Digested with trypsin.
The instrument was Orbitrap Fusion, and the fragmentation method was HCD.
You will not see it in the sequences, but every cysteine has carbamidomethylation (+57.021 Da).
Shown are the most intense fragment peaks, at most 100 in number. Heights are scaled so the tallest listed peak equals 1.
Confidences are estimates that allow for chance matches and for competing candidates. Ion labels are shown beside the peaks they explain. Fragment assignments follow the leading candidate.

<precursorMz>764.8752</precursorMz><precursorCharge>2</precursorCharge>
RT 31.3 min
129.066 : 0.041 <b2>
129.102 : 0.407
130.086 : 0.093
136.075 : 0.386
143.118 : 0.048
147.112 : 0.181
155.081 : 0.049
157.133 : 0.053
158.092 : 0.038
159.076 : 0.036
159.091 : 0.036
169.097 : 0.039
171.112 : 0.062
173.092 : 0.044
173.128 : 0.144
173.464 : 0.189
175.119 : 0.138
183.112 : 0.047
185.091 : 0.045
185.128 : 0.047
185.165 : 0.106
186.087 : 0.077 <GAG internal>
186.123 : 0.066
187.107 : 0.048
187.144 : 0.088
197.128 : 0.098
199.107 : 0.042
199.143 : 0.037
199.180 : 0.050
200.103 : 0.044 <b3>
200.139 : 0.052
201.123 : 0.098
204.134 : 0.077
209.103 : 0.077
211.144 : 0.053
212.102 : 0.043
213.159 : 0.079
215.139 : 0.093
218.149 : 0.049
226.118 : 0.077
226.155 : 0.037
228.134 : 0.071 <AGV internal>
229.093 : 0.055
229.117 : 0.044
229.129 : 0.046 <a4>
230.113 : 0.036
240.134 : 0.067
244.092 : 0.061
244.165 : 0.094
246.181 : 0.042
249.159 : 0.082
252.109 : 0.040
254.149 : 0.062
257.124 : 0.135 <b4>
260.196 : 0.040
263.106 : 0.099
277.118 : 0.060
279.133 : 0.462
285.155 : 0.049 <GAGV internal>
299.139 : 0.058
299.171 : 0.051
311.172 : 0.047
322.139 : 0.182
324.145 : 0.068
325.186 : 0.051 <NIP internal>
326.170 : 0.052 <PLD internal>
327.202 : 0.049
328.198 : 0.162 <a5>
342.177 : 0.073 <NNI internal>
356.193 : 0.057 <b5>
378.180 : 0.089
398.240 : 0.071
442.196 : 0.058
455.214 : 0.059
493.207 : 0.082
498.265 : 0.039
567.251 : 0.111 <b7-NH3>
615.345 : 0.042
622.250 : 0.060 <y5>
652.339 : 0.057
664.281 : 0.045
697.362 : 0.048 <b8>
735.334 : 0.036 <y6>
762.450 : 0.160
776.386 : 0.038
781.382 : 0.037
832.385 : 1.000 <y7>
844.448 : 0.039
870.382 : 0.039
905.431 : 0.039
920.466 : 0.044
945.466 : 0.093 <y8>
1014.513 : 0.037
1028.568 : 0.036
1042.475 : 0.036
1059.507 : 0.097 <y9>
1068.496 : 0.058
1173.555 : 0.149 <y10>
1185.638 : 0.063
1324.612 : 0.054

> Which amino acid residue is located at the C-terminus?
That is glutamate (E).

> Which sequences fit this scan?
1. AGAGVNNIPLDKCAE, probability 99%